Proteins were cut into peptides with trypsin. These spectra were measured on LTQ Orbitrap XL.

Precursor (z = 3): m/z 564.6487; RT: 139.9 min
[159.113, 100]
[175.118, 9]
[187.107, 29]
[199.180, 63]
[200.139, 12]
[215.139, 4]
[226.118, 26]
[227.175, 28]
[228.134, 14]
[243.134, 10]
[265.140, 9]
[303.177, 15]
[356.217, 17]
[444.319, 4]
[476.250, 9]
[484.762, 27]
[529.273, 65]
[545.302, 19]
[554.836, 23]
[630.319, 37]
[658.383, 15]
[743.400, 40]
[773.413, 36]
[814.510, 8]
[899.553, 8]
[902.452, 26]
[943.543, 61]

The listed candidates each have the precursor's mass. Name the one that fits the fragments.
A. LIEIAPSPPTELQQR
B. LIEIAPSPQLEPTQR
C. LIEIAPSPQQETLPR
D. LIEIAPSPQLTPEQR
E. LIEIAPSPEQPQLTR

The peptide is LIEIAPSPQLTPEQR (D). Matched b and y ions by option: 5 for A, 7 for B, 5 for C, 9 for D and 4 for E.

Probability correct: 99%
Fragment annotation:
y1: 175.118
y2: 303.177
y4: 529.273
y4++: 265.140
y5: 630.319
y6: 743.400
y8++: 484.762
b2: 227.175
b3: 356.217
y8-NH3++: 476.250
a2: 199.180
internal LT: 215.139
internal PQ: 226.118
internal IE: 243.134
Another precursor seems to contribute: GGLEDLEQIR/2 at m/z 565.30, with b3 228.134, y4 545.302, y5 658.383, y6 773.413, y7 902.452